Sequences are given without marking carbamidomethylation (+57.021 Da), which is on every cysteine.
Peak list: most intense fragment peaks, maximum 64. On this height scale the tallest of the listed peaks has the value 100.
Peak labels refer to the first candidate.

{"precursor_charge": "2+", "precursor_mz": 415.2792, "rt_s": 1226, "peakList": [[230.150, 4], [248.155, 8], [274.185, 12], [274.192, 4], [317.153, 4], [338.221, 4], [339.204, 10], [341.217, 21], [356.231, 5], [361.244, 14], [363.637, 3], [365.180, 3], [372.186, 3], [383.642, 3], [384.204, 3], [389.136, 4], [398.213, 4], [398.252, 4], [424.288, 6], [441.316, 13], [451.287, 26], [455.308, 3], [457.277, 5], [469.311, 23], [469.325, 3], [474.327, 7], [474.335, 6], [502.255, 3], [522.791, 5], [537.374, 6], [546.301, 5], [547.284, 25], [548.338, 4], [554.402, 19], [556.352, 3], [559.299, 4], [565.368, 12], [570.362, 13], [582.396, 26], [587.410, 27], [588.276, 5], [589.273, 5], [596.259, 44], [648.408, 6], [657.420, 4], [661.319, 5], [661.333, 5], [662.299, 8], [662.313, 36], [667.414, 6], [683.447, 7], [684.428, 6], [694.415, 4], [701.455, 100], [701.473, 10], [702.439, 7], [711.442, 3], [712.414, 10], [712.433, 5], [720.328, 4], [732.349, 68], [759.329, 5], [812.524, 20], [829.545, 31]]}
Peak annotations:
y3 361.244
y4 474.327
y5 587.410
y6 701.455
b3 356.231
b4 469.311
b5 582.396
b6 683.447
y2-H2O 230.150
y6-NH3 684.428
b3-H2O 338.221
b3-NH3 339.204
b5-NH3 565.368
a4 441.316
a5 554.402
precursor 829.545
NLI internal 341.217
Candidate sequences:
1. KNLIITK | 99%
Mods: none; Mass error: +0.7 ppm; Intensity explained: 43%; Bonds covered: 6 of 6; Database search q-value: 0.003; Specificity: one end was not made by the enzyme

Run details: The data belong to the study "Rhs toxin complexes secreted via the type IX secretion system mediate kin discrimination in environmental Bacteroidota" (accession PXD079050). Sample origin: Chryseobacterium nematophagum. Sample details: material: culture supernatant (secreted proteins); genotype: wild type; time: overnight culture; extract: TCA precipitation. Digest: trypsin. These spectra were measured on timsTOF HT.